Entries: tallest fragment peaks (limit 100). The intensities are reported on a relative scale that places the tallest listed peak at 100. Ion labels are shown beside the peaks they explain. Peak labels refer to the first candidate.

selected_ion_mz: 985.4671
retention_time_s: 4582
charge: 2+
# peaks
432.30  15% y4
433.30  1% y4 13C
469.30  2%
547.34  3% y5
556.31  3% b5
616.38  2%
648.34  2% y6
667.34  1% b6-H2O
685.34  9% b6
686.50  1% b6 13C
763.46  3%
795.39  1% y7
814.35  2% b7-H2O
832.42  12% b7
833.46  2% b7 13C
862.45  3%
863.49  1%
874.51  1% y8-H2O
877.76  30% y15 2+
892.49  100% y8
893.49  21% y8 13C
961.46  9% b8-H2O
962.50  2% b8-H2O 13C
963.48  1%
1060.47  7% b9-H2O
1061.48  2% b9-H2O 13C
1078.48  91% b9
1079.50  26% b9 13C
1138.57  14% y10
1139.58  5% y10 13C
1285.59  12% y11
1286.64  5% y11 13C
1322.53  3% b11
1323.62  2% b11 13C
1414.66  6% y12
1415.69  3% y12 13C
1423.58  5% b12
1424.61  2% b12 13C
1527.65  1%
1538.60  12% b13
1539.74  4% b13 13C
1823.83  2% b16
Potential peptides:
#1 TDPELEFFVPFTDPGMK (secure)
Formula: C92H132N18O28S | Explained intensity: 97% | Bonds covered: 10 of 16 | Source protein: Peptidyl-prolyl cis-trans isomerase (DW011_03440, A0A139KED9) | Species: Bacteroides thetaiotaomicron | Precursor neutral mass: 1968.920 Da | Residues the ladder does not order: T1-D2, P3-L5, F8-V9, P14-M16

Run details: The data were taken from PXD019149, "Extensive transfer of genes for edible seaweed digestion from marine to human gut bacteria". The specimen is from Bacteroides thetaiotaomicron. Experimental condition: strain: 3731. The protease here was trypsin. Fragmentation: CID; instrument: LTQ Orbitrap Classic. Expect fragment mass errors of up to 0.5 m/z.